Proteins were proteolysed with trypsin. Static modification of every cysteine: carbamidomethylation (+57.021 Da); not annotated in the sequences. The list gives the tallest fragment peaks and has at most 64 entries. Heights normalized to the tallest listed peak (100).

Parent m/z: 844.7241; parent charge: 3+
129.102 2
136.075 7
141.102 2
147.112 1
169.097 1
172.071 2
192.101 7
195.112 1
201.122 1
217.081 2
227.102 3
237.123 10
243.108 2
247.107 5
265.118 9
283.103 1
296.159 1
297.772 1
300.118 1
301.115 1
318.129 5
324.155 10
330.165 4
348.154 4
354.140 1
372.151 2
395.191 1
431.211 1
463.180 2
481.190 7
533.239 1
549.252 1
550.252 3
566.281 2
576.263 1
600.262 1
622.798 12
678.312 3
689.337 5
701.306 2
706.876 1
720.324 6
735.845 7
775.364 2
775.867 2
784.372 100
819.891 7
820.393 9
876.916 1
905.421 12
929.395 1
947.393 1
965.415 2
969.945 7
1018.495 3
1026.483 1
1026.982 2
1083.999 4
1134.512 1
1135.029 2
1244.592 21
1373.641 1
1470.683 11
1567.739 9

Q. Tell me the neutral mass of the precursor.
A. 2531.150 Da = 3 × (m/z − 1.00728).

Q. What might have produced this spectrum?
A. YTTDLEGNAPPEPELTDRPCEK
Confidence: 0.99

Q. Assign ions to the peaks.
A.
784.372 → y13^2+
1244.592 → y10
622.798 → y10^2+
1470.683 → y12
237.123 → a2
324.155 → int. PPE
1567.739 → y13
265.118 → b2
820.393 → y14^2+ isotope
481.190 → b4
735.845 → y12^2+
136.075 → immonium Y
819.891 → y14^2+
969.945 → y17^2+
247.107 → b2-18
689.337 → y5
318.129 → int. TTD
348.154 → b3-18
1083.999 → y19^2+
330.165 → int. TDL
227.102 → int. PE
678.312 → y11-18^2+
1018.495 → y8
550.252 → int. PPEPE
1026.982 → y18^2+ isotope
775.867 → y13-18^2+ isotope
775.364 → y13-18^2+
965.415 → b9
463.180 → b4-18
141.102 → int. AP-28
372.151 → int. EGNA
172.071 → int. GN
566.281 → int. PEPEL
129.102 → y1-18
217.081 → int. TD
243.108 → int. GNA
301.115 → int. EGN
300.118 → int. TTD-18
147.112 → y1
283.103 → int. EGN-18
1373.641 → y11
431.211 → int. TTDL
1026.483 → y18^2+
576.263 → b5-18
395.191 → int. APPE
195.112 → int. PP
533.239 → y4
876.916 → y15^2+
169.097 → int. AP

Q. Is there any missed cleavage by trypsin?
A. Count: 0.